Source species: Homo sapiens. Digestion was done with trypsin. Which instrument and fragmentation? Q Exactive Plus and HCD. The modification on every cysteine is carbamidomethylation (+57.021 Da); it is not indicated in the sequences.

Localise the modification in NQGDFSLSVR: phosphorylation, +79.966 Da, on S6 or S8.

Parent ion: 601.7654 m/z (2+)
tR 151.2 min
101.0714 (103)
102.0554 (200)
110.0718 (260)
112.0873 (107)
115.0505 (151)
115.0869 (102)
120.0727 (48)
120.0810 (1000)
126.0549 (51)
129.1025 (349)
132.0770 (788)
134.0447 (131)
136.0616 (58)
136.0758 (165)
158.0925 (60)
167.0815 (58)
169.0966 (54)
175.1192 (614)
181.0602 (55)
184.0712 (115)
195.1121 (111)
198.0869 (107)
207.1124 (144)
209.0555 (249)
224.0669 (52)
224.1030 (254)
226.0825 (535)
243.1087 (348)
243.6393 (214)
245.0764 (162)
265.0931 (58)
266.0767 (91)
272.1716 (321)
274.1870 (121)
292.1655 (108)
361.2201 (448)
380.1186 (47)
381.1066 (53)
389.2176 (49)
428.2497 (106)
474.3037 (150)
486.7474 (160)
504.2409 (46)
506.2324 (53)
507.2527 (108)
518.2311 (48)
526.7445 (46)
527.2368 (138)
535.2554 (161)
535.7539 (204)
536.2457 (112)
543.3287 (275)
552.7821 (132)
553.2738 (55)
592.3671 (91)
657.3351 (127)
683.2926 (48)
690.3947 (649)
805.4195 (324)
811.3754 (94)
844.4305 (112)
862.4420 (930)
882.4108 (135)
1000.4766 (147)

S6, not S8, is consistent with y3 at 361.2201 and y4 at 474.3037. Position of the modification: S6. Written out: NQGDFS[+79.9663]LSVR.

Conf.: secure
Peak assignments: {"120.0810": "immonium F", "862.4420": "y8-H3PO4", "690.3947": "y6-H3PO4", "175.1192": "y1", "226.0825": "b2-NH3", "361.2201": "y3", "243.1087": "b2", "805.4195": "y7-H3PO4", "543.3287": "y5-H3PO4", "474.3037": "y4", "274.1870": "y2", "112.0873": "immonium R-NH3", "101.0714": "immonium Q", "158.0925": "y1-NH3"}